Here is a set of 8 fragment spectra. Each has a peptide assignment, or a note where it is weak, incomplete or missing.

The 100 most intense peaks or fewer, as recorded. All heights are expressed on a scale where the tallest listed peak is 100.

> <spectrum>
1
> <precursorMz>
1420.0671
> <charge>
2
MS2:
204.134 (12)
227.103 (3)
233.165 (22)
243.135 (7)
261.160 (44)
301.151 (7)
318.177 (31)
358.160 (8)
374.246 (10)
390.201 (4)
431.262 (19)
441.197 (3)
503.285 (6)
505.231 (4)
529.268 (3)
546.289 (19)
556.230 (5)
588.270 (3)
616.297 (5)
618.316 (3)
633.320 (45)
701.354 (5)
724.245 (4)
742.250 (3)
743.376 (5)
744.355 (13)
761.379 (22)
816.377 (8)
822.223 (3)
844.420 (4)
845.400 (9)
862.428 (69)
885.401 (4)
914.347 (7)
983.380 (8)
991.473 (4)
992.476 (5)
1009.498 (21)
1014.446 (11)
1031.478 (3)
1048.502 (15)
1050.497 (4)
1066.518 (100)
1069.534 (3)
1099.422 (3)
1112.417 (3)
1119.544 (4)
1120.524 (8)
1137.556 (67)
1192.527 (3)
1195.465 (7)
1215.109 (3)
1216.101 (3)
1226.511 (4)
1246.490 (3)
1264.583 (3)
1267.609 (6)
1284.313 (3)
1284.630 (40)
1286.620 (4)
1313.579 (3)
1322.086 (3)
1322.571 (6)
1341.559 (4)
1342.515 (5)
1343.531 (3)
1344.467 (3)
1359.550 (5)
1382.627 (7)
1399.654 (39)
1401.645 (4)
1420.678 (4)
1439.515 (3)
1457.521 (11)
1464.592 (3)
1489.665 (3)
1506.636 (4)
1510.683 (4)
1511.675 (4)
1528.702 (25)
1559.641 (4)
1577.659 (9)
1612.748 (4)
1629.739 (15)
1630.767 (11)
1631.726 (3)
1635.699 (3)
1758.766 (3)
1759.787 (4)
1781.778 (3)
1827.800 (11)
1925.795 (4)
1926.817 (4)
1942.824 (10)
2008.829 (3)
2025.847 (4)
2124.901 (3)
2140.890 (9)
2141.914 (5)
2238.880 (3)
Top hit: IFIEDT[Phospho]DS[Phospho]ETEDFAGFTQSDLNGK - 0.99
Chemical formula: C116H173N27O52P2 | Error: -0.1 ppm | Intensity explained: 80% | Protein: Cell division cycle-associated 7-like protein (CDCA7L, Q96GN5) | Taxon: Homo sapiens
Fragment matches:
204.134: y2
233.165: a2
243.135: internal IE
261.160: b2
301.151: y3-17
318.177: y3
358.160: internal IED
374.246: b3
390.201: internal FIE
431.262: y4
503.285: b4
505.231: internal FIED
529.268: y5-17
546.289: y5
616.297: y6-17
618.316: b5
633.320: y6
701.354: b6-98
743.376: y7-18
744.355: y7-17
761.379: y7
816.377: b7-98
844.420: y8-18
845.400: y8-17
862.428: y8
914.347: b7
983.380: b8-98
992.476: y9-17
1009.498: y9
1048.502: y10-18
1066.518: y10
1112.417: b9-98
1119.544: y11-18
1120.524: y11-17
1137.556: y11
1267.609: y12-17
1284.630: y12
1342.515: b11-98
1382.627: y13-17
1399.654: y13
1457.521: b12-98
1510.683: y14-18
1511.675: y14-17
1528.702: y14
1629.739: y15
1758.766: y16
1827.800: y17-98
1925.795: y17
1942.824: y18-98
2238.880: y20-98

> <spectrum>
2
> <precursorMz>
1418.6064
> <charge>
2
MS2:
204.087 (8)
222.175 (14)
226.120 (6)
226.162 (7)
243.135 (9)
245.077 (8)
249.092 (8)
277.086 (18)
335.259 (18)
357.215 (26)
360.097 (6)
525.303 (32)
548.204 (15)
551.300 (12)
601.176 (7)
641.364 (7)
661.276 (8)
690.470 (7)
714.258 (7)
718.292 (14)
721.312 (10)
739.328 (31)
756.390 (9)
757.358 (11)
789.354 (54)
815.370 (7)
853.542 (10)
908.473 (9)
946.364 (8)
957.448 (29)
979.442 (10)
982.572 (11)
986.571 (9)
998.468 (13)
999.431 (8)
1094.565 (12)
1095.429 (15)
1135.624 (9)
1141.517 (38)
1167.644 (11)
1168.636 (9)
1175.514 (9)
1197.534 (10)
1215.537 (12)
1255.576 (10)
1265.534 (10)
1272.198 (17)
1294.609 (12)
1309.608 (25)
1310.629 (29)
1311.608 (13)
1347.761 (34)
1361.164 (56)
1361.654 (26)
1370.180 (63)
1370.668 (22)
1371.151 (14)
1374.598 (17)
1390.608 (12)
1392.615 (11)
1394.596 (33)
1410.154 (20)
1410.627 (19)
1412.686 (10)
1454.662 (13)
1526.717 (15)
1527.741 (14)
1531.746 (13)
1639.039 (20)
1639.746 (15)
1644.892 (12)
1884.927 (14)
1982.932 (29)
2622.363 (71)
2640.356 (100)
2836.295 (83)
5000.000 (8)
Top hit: STSPSDSLPC[Carbamidomethyl]SLAGS[Phospho]PAPSPAPS[Phospho]PAPAGL - 0.15; else STSPSDS[Phospho]LPC[Carbamidomethyl]SLAGSPAPSPAPS[Phospho]PAPAGL - 0.10; else S[Phospho]TSPSDSLPC[Carbamidomethyl]SLAGSPAPSPAPS[Phospho]PAPAGL - 0.10; else STS[Phospho]PSDSLPC[Carbamidomethyl]SLAGSPAPSPAPS[Phospho]PAPAGL - 0.10; else anything else - 0.55
Positional isomers that this scan does not fully resolve.
Fragment matches, taking the likeliest candidate:
357.215: y4
525.303: y6
789.354: y8
957.448: y10
1141.517: y12
1309.608: y14

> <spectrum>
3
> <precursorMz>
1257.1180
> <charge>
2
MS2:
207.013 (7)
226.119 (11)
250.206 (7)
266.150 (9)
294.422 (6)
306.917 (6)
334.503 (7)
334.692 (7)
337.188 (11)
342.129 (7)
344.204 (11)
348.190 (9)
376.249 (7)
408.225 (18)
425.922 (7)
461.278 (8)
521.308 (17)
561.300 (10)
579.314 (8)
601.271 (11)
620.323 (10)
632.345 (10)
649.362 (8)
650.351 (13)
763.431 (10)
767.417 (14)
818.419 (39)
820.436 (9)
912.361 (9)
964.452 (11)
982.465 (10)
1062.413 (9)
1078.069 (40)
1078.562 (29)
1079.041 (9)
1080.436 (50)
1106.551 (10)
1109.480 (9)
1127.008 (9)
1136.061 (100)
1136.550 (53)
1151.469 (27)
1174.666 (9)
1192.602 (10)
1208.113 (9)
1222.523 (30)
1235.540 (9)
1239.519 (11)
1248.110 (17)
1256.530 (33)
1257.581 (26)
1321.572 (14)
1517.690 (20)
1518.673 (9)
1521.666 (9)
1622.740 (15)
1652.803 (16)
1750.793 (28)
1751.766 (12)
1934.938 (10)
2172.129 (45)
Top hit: ELPPAAAIGATSLVAAPHSSSSSPS[Phospho]K - 0.20; else ELPPAAAIGATSLVAAPHSSSSS[Phospho]PSK - 0.20; else ELPPAAAIGATSLVAAPHS[Phospho]SSSSPSK - 0.10; else ELPPAAAIGATSLVAAPHSSSS[Phospho]SPSK - 0.10; else anything else - 0.40
Positional isomers that this scan does not fully resolve.
Fragment matches, taking the likeliest candidate:
266.150: internal PPA
337.188: internal PPAA
408.225: internal PPAAA
521.308: internal PPAAAI
561.300: b6-18
579.314: b6
632.345: b7-18
650.351: b7
763.431: b8
982.465: y10-98
1062.413: y10-18
1080.436: y10
1136.061: y24^2
1151.469: y11
1174.666: b13-18
1192.602: y25^2
1208.113: parent-98^2
1222.523: y12
1248.110: parent-18^2
1321.572: y13
1521.666: y15
1622.740: y16
1652.803: y18-98
1750.793: y18
1934.938: y20

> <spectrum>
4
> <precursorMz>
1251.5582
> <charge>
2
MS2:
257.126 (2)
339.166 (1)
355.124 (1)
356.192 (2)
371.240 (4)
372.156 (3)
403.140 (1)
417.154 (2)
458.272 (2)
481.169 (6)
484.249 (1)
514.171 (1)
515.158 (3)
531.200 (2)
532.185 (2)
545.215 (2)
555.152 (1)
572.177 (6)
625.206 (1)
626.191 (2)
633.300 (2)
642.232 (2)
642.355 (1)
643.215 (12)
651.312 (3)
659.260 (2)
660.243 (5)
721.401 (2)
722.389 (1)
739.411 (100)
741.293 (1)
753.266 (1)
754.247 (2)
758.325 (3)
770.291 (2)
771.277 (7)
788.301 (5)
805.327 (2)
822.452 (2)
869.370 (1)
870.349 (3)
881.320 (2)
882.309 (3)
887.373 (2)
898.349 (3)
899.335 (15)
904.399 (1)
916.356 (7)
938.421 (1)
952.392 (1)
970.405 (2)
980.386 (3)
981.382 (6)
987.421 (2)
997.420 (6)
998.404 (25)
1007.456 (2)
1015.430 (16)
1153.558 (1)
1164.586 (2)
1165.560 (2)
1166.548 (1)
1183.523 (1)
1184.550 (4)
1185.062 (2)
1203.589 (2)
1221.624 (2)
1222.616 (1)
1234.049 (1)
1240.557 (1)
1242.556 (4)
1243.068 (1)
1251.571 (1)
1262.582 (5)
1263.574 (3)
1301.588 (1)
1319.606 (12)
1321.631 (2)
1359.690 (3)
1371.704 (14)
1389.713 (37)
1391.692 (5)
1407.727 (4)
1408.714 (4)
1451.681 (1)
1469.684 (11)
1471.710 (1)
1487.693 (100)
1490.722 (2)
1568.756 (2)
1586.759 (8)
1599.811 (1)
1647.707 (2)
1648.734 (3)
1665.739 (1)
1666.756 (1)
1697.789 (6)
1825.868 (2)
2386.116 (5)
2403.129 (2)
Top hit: QENC[Carbamidomethyl]GAQQVPAGPGTST[Phospho]PPSSPVR - 0.80; else QENC[Carbamidomethyl]GAQQVPAGPGTS[Phospho]TPPSSPVR - 0.20
Positional isomers that this scan does not fully resolve.
Protein: tRNA-dihydrouridine(47) synthase [NAD(P)(+)]-like (DUS3L, Q96G46) | Taxon: Homo sapiens
Fragment matches, taking the likeliest candidate:
257.126: internal QQ
355.124: b3-17
356.192: internal QQV
371.240: y3
372.156: b3
403.140: internal NC[Carbamidomethyl]GA
417.154: internal C[Carbamidomethyl]GAQ
458.272: y4
514.171: b4-18
515.158: b4-17
532.185: b4
572.177: b5-17
642.232: b6-18
642.355: y6
643.215: b6-17
660.243: b6
721.401: y7-18
722.389: y7-17
739.411: y7
770.291: b7-18
771.277: b7-17
788.301: b7
822.452: y8-98
898.349: b8-18
899.335: b8-17
916.356: b8
997.420: b9-18
998.404: b9-17
1007.456: y9
1015.430: b9
1164.586: y12-98
1183.523: b11
1221.624: y13-98
1240.557: b12
1242.556: parent-18^2
1243.068: parent-18^2 isotope
1262.582: y12
1301.588: y13-18
1319.606: y13
1389.713: y15-98
1469.684: y15-18
1487.693: y15
1568.756: y16-18
1586.759: y16
1665.739: b17-98
1666.756: b17-98 isotope
1697.789: y17-17
1825.868: y18-17

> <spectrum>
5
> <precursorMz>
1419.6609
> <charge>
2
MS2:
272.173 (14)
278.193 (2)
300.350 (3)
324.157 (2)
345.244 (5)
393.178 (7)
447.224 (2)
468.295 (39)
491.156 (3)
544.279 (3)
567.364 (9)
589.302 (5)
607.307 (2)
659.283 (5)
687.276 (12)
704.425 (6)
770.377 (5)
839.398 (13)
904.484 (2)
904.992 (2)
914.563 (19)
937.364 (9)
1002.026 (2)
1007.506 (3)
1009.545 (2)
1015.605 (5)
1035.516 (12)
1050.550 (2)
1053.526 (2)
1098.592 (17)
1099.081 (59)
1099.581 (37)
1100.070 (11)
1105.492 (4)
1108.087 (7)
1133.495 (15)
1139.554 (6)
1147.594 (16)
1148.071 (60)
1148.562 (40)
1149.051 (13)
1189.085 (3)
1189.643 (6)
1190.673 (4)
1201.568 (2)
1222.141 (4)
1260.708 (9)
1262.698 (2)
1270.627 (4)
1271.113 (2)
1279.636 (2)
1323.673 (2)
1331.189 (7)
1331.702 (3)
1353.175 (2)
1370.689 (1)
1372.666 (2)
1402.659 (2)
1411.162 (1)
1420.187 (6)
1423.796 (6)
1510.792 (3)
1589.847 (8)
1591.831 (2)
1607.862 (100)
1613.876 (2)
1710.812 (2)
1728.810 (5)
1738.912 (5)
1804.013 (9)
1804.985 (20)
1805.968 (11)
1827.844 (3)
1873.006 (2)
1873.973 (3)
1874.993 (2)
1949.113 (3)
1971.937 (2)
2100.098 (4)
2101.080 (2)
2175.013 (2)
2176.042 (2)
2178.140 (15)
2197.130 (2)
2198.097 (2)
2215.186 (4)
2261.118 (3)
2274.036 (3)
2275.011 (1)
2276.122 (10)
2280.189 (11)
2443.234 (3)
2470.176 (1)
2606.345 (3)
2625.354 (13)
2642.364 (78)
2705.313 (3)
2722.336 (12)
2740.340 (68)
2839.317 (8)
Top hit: ISYT[Phospho]PPES[Phospho]PVPSYASSTPLHVPVPR - 0.95
Chemical formula: C123H190N30O43P2 | Error: -0.2 ppm | Intensity explained: 31% | Protein: Transcription factor ETV6 (ETV6, P41212) | Taxon: Homo sapiens
Fragment matches:
272.173: y2
324.157: internal PPE
447.224: b4-98
468.295: y4
491.156: internal PPES[Phospho]
544.279: b5-98
567.364: y5
687.276: internal PPES[Phospho]PV
704.425: y6
770.377: b7-98
914.563: y8
937.364: b8-98
1015.605: y9
1098.592: y21-98^2
1133.495: b10-98
1189.085: y22-98^2
1260.708: y12
1270.627: y23-98^2
1370.689: parent-98^2
1411.162: parent-17^2
1423.796: y13
1510.792: y14
1589.847: y15-18
1607.862: y15
1873.006: y18-98
2276.122: y21-18

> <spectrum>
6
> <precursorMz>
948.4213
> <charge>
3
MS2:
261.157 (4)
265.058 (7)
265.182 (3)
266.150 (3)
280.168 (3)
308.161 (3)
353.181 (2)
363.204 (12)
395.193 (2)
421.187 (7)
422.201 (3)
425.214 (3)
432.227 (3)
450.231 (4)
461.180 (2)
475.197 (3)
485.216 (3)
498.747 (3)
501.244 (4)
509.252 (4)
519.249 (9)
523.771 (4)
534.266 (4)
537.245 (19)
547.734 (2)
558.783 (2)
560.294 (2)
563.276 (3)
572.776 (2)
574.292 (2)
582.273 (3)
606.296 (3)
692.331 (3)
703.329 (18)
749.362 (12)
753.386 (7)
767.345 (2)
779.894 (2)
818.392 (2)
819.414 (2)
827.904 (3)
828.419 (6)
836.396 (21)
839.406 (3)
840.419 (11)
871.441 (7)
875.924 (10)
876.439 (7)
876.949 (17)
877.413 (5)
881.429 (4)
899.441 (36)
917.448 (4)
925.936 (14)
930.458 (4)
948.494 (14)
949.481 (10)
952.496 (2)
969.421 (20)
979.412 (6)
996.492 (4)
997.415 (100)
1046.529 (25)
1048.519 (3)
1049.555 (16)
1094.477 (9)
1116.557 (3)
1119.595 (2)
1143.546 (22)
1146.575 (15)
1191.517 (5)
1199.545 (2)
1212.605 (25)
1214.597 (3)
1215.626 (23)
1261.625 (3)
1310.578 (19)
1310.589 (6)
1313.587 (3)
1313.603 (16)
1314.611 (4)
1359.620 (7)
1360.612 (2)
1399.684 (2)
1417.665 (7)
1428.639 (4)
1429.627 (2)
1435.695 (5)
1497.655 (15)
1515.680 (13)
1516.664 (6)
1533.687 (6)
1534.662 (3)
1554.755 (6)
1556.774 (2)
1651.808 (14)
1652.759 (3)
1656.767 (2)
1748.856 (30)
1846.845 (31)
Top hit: GGPTSHPS[Phospho]PVPPPASSPS[Phospho]PLSGSALC[Carbamidomethyl]GGK - 0.95
Chemical formula: C115H185N33O45P2S | Error: +0.8 ppm | Intensity explained: 60% | Protein: Transcription initiation factor TFIID subunit 6 (TAF6, P49848) | Taxon: Homo sapiens
Fragment matches:
261.157: y3
265.058: internal PS[Phospho]
266.150: internal PPA
353.181: internal PPAS
363.204: internal PPPA
421.187: y4
450.231: b10-98^2
461.180: internal PS[Phospho]PV
475.197: internal PS[Phospho]PL
498.747: b11-98^2
509.252: a6
523.771: y11^2
534.266: y5
537.245: b6
547.734: b11^2
692.331: y7
703.329: b8-98
749.362: y8
767.345: b16^2
818.392: y9-18
836.396: y9
899.441: b10-98
969.421: a10
979.412: b10-18
996.492: b11-98
997.415: b10
1046.529: y11
1094.477: b11
1191.517: b12
1212.605: y13-98
1261.625: b14-98
1310.578: y13
1359.620: b14
1360.612: b14 isotope
1428.639: b15-18
1435.695: b16-98
1515.680: b16-18
1533.687: b16
1554.755: y17-98
1651.808: y18-98
1652.759: y17
1748.856: y19-98
1846.845: y19

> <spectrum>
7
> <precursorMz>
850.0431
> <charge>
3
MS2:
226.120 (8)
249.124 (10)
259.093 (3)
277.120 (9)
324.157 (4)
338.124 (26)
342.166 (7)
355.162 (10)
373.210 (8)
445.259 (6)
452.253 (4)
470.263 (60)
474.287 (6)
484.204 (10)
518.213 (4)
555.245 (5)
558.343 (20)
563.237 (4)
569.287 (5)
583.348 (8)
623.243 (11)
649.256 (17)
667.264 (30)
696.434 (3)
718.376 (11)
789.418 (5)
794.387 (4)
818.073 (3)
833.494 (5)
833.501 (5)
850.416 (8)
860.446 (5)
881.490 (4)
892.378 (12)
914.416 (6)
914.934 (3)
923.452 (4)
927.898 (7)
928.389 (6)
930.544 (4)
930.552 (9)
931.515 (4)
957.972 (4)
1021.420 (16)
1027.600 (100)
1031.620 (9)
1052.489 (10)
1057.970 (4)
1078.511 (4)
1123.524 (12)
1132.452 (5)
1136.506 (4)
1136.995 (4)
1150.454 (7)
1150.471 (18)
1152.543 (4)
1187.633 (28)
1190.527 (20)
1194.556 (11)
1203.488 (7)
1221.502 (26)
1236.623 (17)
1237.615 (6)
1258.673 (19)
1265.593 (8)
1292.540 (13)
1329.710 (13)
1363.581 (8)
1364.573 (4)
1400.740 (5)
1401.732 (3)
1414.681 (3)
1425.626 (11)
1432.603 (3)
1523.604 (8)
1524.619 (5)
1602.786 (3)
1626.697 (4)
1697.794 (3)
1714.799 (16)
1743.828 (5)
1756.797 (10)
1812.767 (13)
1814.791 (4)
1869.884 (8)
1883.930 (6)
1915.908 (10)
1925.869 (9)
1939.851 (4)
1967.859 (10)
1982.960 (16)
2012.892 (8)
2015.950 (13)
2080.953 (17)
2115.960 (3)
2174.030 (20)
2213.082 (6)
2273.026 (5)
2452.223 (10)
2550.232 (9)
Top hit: FEGTTSLGEVRT[Phospho]PSQLSDNNC[Carbamidomethyl]R - 0.40; else FEGTTS[Phospho]LGEVRTPSQLSDNNC[Carbamidomethyl]R - 0.30; else FEGT[Phospho]TSLGEVRTPSQLSDNNC[Carbamidomethyl]R - 0.05; else anything else - 0.25
Positional isomers that this scan does not fully resolve.
Fragment matches, taking the likeliest candidate:
249.124: a2
277.120: b2
563.237: y4
957.972: y17-98^2
1136.506: y20^2
1190.527: y10
1626.697: y13
1714.799: y15-98
1812.767: y15
1925.869: y16
1967.859: b18-18
2012.892: y17
2015.950: y18-98
2174.030: y20-98

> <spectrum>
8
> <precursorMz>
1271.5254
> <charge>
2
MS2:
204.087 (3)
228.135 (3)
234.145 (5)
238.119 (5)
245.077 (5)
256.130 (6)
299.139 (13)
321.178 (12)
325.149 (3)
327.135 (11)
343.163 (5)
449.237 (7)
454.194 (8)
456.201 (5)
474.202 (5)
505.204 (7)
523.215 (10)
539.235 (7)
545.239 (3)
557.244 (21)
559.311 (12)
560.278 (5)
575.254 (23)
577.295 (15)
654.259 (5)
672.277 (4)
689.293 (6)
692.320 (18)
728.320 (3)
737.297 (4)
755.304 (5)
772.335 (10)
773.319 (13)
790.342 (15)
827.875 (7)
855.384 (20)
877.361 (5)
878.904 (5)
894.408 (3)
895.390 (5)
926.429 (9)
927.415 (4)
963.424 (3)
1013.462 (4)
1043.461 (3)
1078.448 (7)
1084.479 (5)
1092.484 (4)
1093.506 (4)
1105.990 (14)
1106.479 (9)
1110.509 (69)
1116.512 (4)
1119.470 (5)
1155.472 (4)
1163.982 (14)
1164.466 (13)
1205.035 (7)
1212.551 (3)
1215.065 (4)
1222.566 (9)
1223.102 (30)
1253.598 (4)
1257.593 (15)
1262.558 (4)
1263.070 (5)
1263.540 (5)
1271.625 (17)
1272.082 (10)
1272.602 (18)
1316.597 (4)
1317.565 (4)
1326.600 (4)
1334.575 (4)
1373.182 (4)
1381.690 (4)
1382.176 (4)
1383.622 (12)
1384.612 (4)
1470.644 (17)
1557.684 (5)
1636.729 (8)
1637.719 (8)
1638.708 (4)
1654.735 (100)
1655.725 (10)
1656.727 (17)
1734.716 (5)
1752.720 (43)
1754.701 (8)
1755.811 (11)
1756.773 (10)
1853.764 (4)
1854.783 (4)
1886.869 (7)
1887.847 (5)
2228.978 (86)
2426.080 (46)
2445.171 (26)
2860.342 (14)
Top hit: QSPGTSMTPSSGS[Phospho]FPSAYDQQSSK - 0.90; else QSPGTSMTPSS[Phospho]GSFPSAYDQQSSK - 0.10
Positional isomers that this scan does not fully resolve.
Chemical formula: C102H157N28O44PS | Error: -0.2 ppm | Intensity explained: 53% | Protein: Phosphorylase b kinase regulatory subunit alpha, skeletal muscle isoform (PHKA1, P46020) | Taxon: Homo sapiens
Fragment matches, taking the likeliest candidate:
234.145: y2
238.119: internal PGT-18
256.130: internal PGT
321.178: y3
343.163: internal SPGT
449.237: y4
454.194: b5-17
474.202: internal PGTSM
575.254: internal PGTSMT
577.295: y5
689.293: b7
692.320: y6
772.335: b8-18
773.319: b8-17
790.342: b8
827.875: y16-98^2
855.384: y7
926.429: y8
1013.462: y9
1110.509: y10
1155.472: y22-17^2
1163.982: y22^2
1326.600: y12-98
1334.575: b14-98
1383.622: y13-98
1470.644: y14-98
1557.684: y15-98
1654.735: y16-98
1655.725: y16-98 isotope
1656.727: y16-98 2nd isotope
1734.716: y16-18
1752.720: y16
1853.764: y17
1854.783: y17 isotope
2228.978: y22-98

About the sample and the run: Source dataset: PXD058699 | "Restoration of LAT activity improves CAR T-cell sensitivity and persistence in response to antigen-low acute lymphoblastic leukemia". In terms of species, the sample is from Homo sapiens. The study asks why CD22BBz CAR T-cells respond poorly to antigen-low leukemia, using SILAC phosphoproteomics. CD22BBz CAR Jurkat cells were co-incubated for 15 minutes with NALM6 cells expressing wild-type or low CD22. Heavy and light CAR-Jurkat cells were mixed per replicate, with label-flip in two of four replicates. Enzyme: trypsin. Spectra were acquired on Q Exactive HF-X. Fragments with a clear isotope pattern were recalculated as singly charged ions.